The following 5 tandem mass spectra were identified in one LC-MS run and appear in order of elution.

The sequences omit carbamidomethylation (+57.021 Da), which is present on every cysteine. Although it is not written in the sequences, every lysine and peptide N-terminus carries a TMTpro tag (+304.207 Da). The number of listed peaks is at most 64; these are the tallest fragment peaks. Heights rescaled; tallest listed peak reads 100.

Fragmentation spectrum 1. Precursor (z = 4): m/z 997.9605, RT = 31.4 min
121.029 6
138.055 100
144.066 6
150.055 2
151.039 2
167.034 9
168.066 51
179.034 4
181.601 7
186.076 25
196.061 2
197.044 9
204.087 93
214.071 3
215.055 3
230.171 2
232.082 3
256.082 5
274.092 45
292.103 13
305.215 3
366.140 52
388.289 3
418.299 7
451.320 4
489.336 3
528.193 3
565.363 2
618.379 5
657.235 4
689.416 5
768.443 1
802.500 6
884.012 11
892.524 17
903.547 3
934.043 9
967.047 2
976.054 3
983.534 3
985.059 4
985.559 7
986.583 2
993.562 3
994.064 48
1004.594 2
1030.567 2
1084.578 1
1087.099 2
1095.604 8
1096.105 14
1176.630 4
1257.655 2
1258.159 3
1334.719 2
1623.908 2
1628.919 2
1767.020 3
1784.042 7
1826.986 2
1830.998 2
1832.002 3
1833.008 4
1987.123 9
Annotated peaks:
- y1 +K, 451.320
- y2 +N, 565.363
- b1 +L, 418.299
- b2 +A, 489.336
- b3 +E, 618.379
- b4 +A, 689.416
- b5 +L, 802.500
- b6 +T, 903.547
- b7 +T, 1004.594
- b7-H2O, 986.583
- HexNAc fragment oxonium, 138.055
- HexNAc fragment oxonium, 144.066
- HexNAc-2H2O oxonium, 168.066
- HexNAc-H2O oxonium, 186.076
- HexNAc oxonium, 204.087
- NeuAc-H2O oxonium, 274.092
- NeuAc oxonium, 292.103
- HexHexNAc oxonium, 366.140
- Hex2HexNAc oxonium, 528.193
- HexHexNAcNeuAc oxonium, 657.235
- Y0++, 892.524
- Y1++, 994.064
- Y2++, 1095.604
- Y3++, 1176.630
- Y4++, 1257.655
- Y0, 1784.042
- Y1, 1987.123
- whole tag, 305.215
- Y2++ iso1, 1096.105
- Y4++ iso1, 1258.159
Matches:
1. LAEALTTSQN(+2204.77)K (highly likely)
PTMs: an N-glycan of composition HexNAc4Hex5NeuAc2 on N10; Intensity explained: 81%; Order not fixed by the main ion series: S8-Q9

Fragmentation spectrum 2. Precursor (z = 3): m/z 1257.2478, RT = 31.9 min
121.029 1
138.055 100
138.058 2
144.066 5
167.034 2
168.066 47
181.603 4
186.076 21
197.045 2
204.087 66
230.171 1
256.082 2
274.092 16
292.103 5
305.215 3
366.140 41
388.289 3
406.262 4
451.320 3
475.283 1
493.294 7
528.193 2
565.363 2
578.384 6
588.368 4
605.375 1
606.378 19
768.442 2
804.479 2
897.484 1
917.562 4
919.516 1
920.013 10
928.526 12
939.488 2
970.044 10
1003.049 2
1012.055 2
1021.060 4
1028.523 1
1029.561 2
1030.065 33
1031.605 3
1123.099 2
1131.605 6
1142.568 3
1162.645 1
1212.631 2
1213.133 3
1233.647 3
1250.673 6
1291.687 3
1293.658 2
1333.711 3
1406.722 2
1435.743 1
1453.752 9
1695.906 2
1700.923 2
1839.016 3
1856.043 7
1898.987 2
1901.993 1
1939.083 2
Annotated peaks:
- y1 +K, 451.320
- y2 +N, 565.363
- y5 +NME, 939.488
- y8 +PTI, 1250.673
- b1 +T, 406.262
- b2 +S, 493.294
- b3 +I, 606.378
- b5 +PT, 804.479
- b6 +I, 917.562
- b7 +N, 1031.605
- b8 +M, 1162.645
- b9 +E, 1291.687
- y8-NH3, 1233.647
- b2-H2O, 475.283
- b3-H2O, 588.368
- a3, 578.384
- HexNAc fragment oxonium, 138.055
- HexNAc fragment oxonium, 144.066
- HexNAc-2H2O oxonium, 168.066
- HexNAc-H2O oxonium, 186.076
- HexNAc oxonium, 204.087
- NeuAc-H2O oxonium, 274.092
- NeuAc oxonium, 292.103
- HexHexNAc oxonium, 366.140
- Hex2HexNAc oxonium, 528.193
- Y0++, 928.526
- Y1++, 1030.065
- Y2++, 1131.605
- Y3++, 1212.631
- Y4++, 1293.658
- Y0, 1856.043
- whole tag, 305.215
- Y3++ iso1, 1213.133
Matches:
1. TSIPTINMEN(+1913.68)K (highly likely)
PTMs: an N-glycan of composition HexNAc4Hex5NeuAc1 on N10; Intensity explained: 84%; Order not fixed by the main ion series: P4-T5

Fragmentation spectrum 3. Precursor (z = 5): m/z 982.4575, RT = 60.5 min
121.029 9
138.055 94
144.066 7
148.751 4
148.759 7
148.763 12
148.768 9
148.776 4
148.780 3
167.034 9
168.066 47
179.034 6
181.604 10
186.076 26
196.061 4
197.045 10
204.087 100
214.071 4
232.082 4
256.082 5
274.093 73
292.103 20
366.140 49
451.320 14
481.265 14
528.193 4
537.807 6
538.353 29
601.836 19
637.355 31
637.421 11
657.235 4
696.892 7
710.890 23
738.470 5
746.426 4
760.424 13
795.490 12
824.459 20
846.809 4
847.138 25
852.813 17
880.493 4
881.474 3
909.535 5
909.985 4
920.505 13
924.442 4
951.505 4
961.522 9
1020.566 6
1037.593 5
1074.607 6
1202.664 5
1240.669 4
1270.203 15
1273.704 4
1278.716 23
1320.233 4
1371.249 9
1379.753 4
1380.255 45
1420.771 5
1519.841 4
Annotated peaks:
- y1 +K, 451.320
- y2 +S, 538.353
- y3 +V, 637.421
- y4 +T, 738.470
- y5 +G, 795.490
- y6 +N, 909.535
- y7 +Q, 1037.593
- b4, 824.459
- b5 +H, 961.522
- b5++, 481.265
- b6 +L, 1074.607
- b6++, 537.807
- b7 +Q, 1202.664
- b7++, 601.836
- b8 +A, 1273.704
- b8++, 637.355
- b9 +F, 1420.771
- b9++, 710.890
- b10 +V, 1519.841
- b10++, 760.424
- b12++ +QN, 881.474
- b13++ +G, 909.985
- y7-NH3, 1020.566
- b14-H2O++, 951.505
- HexNAc fragment oxonium, 138.055
- HexNAc fragment oxonium, 144.066
- HexNAc-2H2O oxonium, 168.066
- HexNAc-H2O oxonium, 186.076
- HexNAc oxonium, 204.087
- NeuAc-H2O oxonium, 274.093
- NeuAc oxonium, 292.103
- HexHexNAc oxonium, 366.140
- Hex2HexNAc oxonium, 528.193
- HexHexNAcNeuAc oxonium, 657.235
- Y0+++, 852.813
- Y1+++, 920.505
- Y0++, 1278.716
- Y1++, 1380.255
Matches:
1. YWGIHLQAFVQNGTVSK plus an N-glycan near 2352 Da; its composition is open (highly likely)

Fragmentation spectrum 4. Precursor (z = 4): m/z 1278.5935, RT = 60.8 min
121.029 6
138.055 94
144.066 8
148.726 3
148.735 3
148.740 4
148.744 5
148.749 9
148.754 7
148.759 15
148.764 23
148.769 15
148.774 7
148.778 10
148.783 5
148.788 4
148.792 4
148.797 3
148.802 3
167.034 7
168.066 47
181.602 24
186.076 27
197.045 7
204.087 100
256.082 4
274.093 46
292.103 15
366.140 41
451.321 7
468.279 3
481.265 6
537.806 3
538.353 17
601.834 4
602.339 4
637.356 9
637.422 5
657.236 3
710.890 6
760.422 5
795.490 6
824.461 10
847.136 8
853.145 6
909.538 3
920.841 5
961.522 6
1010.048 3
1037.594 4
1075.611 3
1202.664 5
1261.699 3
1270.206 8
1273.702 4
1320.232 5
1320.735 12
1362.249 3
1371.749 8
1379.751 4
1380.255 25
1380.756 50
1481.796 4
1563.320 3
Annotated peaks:
- y1 +K, 451.321
- y2 +S, 538.353
- y3 +V, 637.422
- y5 +GT, 795.490
- y6 +N, 909.538
- y7 +Q, 1037.594
- b1 +Y, 468.279
- b4 +WGI, 824.461
- b5 +H, 961.522
- b5++, 481.265
- b6++ +L, 537.806
- b7 +Q, 1202.664
- b7++, 601.834
- b8 +A, 1273.702
- b8++, 637.356
- b9++ +F, 710.890
- b10++ +V, 760.422
- b15++, 1010.048
- HexNAc fragment oxonium, 138.055
- HexNAc fragment oxonium, 144.066
- HexNAc-2H2O oxonium, 168.066
- HexNAc-H2O oxonium, 186.076
- HexNAc oxonium, 204.087
- NeuAc-H2O oxonium, 274.093
- NeuAc oxonium, 292.103
- HexHexNAc oxonium, 366.140
- HexHexNAcNeuAc oxonium, 657.236
- Y1++, 1380.255
- Y2++, 1481.796
- b7++ iso1, 602.339
- Y1++ iso1, 1380.756
Matches:
1. YWGIHLQAFVQNGTVSK with an N-glycan of about 2555 Da, composition not settled (highly likely)

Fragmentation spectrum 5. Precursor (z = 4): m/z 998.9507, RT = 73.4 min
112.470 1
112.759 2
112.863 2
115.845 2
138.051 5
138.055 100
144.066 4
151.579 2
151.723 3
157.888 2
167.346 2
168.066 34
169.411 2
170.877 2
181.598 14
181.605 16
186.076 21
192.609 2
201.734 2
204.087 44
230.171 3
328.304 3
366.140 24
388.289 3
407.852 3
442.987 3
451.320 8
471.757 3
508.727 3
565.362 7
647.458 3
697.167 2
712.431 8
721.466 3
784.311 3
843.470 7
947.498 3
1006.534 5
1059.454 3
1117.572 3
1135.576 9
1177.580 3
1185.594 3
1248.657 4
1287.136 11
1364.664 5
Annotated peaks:
- y1 +K, 451.320
- y2 +N, 565.362
- y3 +F, 712.431
- y4 +M, 843.470
- y5 +Y, 1006.534
- y6 +E, 1135.576
- y7 +I, 1248.657
- b9, 1364.664
- y6-H2O, 1117.572
- HexNAc fragment oxonium, 138.055
- HexNAc fragment oxonium, 144.066
- HexNAc-2H2O oxonium, 168.066
- HexNAc-H2O oxonium, 186.076
- HexNAc oxonium, 204.087
- HexHexNAc oxonium, 366.140
- Y0++, 1185.594
- Y1++, 1287.136
Matches:
1. ACN(+1622.58)ATNWIEYMFNK (highly likely)
PTMs: an N-glycan of composition HexNAc4Hex5 on N3; Intensity explained: 75%; Order not fixed by the main ion series: A1-W7

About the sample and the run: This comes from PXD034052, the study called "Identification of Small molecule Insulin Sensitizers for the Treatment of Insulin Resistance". Source species: Mus musculus. The digesting enzyme was trypsin. The measurements used Orbitrap Eclipse as the mass spectrometer and HCD for fragmentation.